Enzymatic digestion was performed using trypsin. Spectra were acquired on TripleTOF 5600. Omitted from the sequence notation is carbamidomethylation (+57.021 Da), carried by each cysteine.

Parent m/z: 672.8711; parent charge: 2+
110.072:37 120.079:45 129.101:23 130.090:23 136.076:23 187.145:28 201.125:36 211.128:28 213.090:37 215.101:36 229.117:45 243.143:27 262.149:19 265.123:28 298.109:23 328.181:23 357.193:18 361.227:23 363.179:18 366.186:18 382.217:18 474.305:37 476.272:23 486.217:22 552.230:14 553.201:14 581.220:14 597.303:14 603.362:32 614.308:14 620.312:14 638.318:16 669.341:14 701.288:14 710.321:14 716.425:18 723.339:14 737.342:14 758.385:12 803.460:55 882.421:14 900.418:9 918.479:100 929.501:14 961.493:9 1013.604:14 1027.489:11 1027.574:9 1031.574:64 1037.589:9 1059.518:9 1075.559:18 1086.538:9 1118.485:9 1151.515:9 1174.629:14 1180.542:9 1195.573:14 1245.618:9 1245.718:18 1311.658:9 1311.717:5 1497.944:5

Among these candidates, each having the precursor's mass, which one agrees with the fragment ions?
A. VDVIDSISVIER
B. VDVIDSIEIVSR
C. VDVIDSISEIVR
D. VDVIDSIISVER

B.

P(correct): 0.99
Peak annotations: 262.149: y2; 361.227: y3; 474.305: y4; 716.425: y6; 803.460: y7; 918.479: y8; 1031.574: y9; 215.101: b2